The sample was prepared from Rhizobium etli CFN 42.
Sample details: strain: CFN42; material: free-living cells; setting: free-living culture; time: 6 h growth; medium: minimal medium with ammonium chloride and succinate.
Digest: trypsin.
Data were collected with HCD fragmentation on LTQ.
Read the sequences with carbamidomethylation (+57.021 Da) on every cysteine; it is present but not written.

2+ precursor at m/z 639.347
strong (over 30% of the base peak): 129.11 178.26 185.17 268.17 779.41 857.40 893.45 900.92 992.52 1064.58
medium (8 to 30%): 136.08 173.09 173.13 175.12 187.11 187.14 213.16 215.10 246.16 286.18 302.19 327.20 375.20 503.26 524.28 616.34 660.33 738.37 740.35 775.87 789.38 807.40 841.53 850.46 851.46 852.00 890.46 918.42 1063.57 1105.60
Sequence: ATIVNYLQEAR (99%)
Chemical formula: C56H92N16O18 | Share of listed intensity explained: 49% | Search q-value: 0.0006 | Taxon: Rhizobium etli | Precursor neutral mass: 1276.679 Da | Residues whose order the peaks leave open: A1-T2
Peak annotations: 136.08 (immonium Y) | 173.09 (b2) | 175.12 (y1) | 185.17 (int(IV-CO)) | 213.16 (int(IV)) | 246.16 (y2) | 268.17 (b3-H2O) | 286.18 (b3) | 327.20 (int(IVN)) | 375.20 (y3) | 503.26 (y4) | 616.34 (y5) | 779.41 (y6) | 893.45 (y7) | 992.52 (y8) | 1105.60 (y9)